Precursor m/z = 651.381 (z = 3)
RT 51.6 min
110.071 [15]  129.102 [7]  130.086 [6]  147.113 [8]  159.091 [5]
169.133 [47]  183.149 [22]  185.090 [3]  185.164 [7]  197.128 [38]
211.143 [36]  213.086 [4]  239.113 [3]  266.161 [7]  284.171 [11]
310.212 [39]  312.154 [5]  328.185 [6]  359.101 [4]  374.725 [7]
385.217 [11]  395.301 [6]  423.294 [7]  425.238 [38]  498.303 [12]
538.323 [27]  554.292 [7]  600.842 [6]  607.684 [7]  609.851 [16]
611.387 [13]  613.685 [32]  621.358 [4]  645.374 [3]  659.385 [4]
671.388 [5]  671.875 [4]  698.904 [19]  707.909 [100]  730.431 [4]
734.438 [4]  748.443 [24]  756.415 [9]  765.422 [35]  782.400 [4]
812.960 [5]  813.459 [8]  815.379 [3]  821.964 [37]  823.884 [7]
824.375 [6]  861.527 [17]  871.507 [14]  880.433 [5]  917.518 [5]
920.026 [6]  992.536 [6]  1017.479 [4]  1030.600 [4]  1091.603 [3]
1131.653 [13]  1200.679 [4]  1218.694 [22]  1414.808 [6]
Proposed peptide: LPVLDPVSGNVLHILTHK - 99%
Modified residues: none | Calculated monoisotopic mass: 1951.1255 Da | Backbone bonds with an ion: 16 of 17 | Protein: 5'-AMP-activated protein kinase subunit gamma-3 (PRKAG3, Q9UGI9) | Protein positions: 308-325 | Taxon: Homo sapiens | Residues whose order the peaks leave open: G9-N10
Assignments:
- 110.07: imm H
- 129.10: y1-H2O
- 130.09: y1-NH3
- 147.11: y1
- 169.13: int. PV-CO
- 183.15: a2
- 185.09: int. DP-CO
- 197.13: int. PV
- 211.14: b2
- 213.09: int. DP
- 239.11: int. TH
- 266.16: y2-H2O
- 284.17: y2
- 310.21: b3
- 312.15: int. DPV
- 328.19: int. VLD
- 374.73: y6++
- 385.22: y3
- 395.30: a4
- 423.29: b4
- 425.24: int. PVLD
- 498.30: y4
- 538.32: b5
- 554.29: int. PVSGNV
- 600.84: y11-H2O++
- 609.85: y11++
- 611.39: y5
- 613.69: y17+++
- 621.36: int. PVLDPV
- 645.37: prec-H2O+++
- 659.39: y12++
- 698.90: y13-H2O++
- 707.91: y13++
- 730.43: y6-H2O
- 734.44: b7
- 748.44: y6
- 756.42: y14-H2O++
- 765.42: y14++
- 812.96: y15-H2O++
- 813.46: y15-NH3++
- 821.96: y15++
- 861.53: y7
- 871.51: y16++
- 920.03: y17++
- 992.54: b10
- 1091.60: b11
- 1131.65: y10
- 1200.68: y11-H2O
- 1218.69: y11
- 1414.81: y13

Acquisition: Biological source: Homo sapiens. Digestion of the proteins employed trypsin. The method of fragmentation was HCD.